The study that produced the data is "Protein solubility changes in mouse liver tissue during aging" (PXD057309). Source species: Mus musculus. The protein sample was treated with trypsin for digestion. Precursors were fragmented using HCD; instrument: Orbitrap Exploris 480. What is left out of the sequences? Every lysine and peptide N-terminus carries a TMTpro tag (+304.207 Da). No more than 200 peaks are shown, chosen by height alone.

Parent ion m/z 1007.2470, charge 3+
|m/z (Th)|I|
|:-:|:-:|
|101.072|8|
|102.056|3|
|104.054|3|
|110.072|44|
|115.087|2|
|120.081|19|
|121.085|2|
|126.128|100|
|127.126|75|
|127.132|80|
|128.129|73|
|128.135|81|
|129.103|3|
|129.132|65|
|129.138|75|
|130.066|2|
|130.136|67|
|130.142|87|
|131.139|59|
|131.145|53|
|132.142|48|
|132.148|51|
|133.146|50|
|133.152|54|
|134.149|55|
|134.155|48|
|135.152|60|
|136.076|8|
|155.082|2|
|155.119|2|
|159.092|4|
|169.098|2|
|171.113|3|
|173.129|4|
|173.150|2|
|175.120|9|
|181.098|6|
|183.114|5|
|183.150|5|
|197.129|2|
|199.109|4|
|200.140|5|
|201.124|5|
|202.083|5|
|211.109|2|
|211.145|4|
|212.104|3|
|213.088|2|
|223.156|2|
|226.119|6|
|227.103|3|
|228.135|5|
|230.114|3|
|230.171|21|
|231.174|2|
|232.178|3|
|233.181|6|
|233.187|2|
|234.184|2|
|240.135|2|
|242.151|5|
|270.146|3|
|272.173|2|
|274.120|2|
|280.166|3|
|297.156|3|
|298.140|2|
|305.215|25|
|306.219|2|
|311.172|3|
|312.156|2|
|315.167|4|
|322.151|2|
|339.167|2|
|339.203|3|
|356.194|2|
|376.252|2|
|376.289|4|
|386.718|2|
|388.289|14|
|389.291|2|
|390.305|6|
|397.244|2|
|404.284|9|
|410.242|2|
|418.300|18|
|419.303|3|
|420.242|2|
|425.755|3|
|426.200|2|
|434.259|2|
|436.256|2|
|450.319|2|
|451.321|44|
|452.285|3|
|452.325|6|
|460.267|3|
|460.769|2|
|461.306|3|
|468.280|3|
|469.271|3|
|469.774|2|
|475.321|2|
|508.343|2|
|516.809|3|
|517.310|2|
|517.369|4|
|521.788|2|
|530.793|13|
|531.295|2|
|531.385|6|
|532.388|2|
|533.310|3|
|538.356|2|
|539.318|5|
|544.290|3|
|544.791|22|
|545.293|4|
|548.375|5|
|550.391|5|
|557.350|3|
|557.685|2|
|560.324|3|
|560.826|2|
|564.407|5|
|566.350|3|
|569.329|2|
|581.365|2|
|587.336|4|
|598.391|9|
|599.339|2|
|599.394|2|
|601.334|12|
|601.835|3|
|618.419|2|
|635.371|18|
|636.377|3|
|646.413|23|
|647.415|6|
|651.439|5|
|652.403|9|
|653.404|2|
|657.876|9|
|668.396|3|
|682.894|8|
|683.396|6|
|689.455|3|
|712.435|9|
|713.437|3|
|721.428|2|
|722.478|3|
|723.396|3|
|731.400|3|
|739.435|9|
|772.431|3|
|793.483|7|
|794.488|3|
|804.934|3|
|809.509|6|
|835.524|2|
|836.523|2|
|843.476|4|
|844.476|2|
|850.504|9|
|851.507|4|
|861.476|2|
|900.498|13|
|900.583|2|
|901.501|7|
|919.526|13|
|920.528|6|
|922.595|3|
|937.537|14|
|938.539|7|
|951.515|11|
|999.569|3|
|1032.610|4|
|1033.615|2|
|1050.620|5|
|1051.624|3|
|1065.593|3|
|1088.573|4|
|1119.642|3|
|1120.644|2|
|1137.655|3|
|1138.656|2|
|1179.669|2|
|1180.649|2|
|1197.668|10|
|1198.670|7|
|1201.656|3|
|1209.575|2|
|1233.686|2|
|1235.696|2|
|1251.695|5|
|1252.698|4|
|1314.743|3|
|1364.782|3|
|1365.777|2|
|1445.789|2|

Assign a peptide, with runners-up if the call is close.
{"YLSAPDHLLMPQLNSLLSATVK": 0.99}

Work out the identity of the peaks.
101.072: immonium Q
104.054: immonium M
110.072: immonium H
126.128: tag reporter
127.126: tag reporter
127.132: tag reporter
128.129: tag reporter
128.135: tag reporter
129.132: tag reporter
129.138: tag reporter
130.136: tag reporter
130.142: tag reporter
131.139: tag reporter
131.145: tag reporter
132.142: tag reporter
132.148: tag reporter
133.146: tag reporter
133.152: tag reporter
134.149: tag reporter
134.155: tag reporter
135.152: tag reporter
136.076: immonium Y
297.156: int. LNS-18
305.215: cleaved tag
306.219: cleaved tag 13C
315.167: int. LNS
339.203: int. PQL
356.194: int. QLN
451.321: y1
452.325: y1 13C
468.280: b1
544.791: b7^2+
545.293: b7^2+ 13C
550.391: y2
581.365: b2
601.334: b8^2+
601.835: b8^2+ 13C
651.439: y3
657.876: b9^2+
668.396: b3
721.428: b4-18
722.478: y4
723.396: b10^2+
739.435: b4
809.509: y5
922.595: y6
951.515: b6
1088.573: b7
1201.656: b8
1314.743: b9
1445.789: b10

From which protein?
Conserved oligomeric Golgi complex subunit 6 (Cog6, Q8R3I3), residues 588 to 609.

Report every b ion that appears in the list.
b1, b2, b3, b4, b6, b7, b8, b9 and b10.

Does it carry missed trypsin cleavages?
No.